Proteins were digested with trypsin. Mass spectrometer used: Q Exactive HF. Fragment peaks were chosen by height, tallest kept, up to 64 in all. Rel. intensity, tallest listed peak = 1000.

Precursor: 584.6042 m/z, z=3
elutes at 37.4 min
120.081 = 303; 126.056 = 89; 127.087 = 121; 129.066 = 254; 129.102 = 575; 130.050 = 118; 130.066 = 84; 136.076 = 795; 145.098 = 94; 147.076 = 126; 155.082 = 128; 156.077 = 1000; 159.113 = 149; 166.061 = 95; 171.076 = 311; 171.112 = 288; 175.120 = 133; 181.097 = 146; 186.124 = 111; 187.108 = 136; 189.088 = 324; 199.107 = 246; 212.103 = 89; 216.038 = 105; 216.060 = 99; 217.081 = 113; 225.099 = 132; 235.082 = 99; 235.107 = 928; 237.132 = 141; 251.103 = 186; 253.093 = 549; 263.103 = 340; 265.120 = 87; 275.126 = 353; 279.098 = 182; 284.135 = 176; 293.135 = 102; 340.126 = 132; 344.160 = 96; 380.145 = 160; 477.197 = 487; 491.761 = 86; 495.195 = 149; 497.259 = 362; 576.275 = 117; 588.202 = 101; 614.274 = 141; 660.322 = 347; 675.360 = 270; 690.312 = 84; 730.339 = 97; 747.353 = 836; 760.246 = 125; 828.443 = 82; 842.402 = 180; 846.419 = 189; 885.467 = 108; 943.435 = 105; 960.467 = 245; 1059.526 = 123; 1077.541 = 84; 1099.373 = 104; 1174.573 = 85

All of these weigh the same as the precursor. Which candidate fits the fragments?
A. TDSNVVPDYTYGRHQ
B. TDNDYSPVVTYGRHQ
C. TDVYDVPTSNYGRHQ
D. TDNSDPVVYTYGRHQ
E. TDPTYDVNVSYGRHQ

E
Count the b and y ions that match: 5 for A, 5 for B, 5 for C, 5 for D and 10 for E.

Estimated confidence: high
Interpreted peaks: 129.066: y1-H2O | 130.050: y1-NH3 | 136.076: immonium Y | 147.076: y1 | 189.088: a2 | 217.081: b2 | 284.135: y2 | 380.145: int(TYD) | 477.197: int(DPTY) | 497.259: y4 | 660.322: y5 | 690.312: int(PTYDVN) | 730.339: y6-NH3 | 747.353: y6 | 846.419: y7 | 943.435: y8-NH3 | 960.467: y8 | 1059.526: y9 | 1174.573: y10